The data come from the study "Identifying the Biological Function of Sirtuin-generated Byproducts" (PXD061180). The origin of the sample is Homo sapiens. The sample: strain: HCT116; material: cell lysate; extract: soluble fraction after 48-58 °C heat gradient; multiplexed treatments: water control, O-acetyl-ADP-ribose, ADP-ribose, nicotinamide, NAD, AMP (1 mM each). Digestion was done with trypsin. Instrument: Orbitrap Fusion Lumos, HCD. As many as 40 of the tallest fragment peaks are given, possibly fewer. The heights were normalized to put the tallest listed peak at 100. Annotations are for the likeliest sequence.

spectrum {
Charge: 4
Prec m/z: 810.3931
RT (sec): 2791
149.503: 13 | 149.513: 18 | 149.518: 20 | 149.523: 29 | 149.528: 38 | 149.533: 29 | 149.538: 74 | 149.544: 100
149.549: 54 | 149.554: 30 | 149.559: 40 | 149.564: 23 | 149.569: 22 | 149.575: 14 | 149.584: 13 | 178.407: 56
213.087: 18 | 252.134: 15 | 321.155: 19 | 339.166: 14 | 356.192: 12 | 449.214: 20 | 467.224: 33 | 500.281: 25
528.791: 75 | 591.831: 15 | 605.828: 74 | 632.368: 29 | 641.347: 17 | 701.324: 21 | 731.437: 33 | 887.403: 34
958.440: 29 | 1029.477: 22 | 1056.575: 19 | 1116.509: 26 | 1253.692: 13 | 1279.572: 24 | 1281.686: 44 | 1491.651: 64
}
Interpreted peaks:
y5	701.324
y6	887.403
y7	958.440
y8	1029.477
y9	1116.509
y10	1279.572
y12	1491.651
b3	632.368
b4	731.437
b9	1056.575
b12	1281.686
y2-NH3	321.155
a12	1253.692
internal PPG	252.134
internal PPGS	339.166
internal PPGSQ	467.224
Match: [+304.2071]-QAQVAT[-18.0106]GGGPGAPPGSQPDYSAAWAEYYR - 35%